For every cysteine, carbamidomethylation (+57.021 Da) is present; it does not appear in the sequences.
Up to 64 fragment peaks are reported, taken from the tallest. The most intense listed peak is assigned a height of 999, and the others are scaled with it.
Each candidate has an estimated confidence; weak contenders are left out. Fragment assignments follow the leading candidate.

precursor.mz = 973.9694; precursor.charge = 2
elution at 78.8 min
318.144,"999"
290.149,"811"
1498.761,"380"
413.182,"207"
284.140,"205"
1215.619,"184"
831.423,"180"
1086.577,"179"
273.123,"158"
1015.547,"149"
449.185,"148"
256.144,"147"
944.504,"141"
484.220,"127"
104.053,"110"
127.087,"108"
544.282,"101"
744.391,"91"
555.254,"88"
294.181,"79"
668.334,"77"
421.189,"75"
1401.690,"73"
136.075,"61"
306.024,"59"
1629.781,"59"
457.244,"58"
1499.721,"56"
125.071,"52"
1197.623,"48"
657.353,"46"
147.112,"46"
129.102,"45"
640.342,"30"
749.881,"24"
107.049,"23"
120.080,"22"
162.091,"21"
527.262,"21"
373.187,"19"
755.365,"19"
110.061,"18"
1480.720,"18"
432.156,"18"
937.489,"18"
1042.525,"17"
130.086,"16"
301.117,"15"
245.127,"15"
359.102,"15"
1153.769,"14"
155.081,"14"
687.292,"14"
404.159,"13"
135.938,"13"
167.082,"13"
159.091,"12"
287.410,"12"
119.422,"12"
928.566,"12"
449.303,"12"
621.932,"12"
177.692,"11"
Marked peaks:
- 318.14: b(2)
- 290.15: a(2)
- 1498.76: y(13)
- 413.18: PWE internal
- 284.14: PW internal
- 1215.62: y(11)
- 831.42: y(7)
- 1086.58: y(10)
- 1015.55: y(9)
- 449.19: b(3)
- 256.14: PW-CO internal
- 944.50: y(8)
- 484.22: PWEA internal
- 104.05: M immonium
- 127.09: a(1)
- 544.28: y(4)
- 744.39: y(6)
- 555.25: PWEAA internal
- 294.18: y(2)
- 668.33: PWEAAL internal
- 421.19: a(3)
- 1401.69: y(12)
- 136.08: Y immonium
- 1629.78: y(14)
- 457.24: y(3)
- 1197.62: y(11)-H2O
- 657.35: y(5)
- 147.11: y(1)
- 129.10: y(1)-H2O
- 640.34: y(5)-NH3
- 749.88: y(13)++
- 120.08: F immonium
- 1480.72: y(13)-H2O
- 432.16: b(3)-NH3
- 130.09: y(1)-NH3
- 301.12: b(2)-NH3
- 155.08: b(1)
- 159.09: W immonium
Best hit: [+26.0157]-QYMPWEAALSSLSYFK (90%)
Modified residues: an acetaldehyde adduct on the N-terminus | Error: -2.1 ppm | Share of listed intensity explained: 89% | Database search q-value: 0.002 | From protein: Aminopeptidase N (ANPEP, P15144) | Observed mass: 1945.924 Da | Order not shown by the fragments: none

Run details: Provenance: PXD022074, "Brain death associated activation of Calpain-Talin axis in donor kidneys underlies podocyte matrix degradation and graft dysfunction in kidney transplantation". The specimen is from Homo sapiens. Digestion was done with trypsin. MS instrument: Q Exactive HF.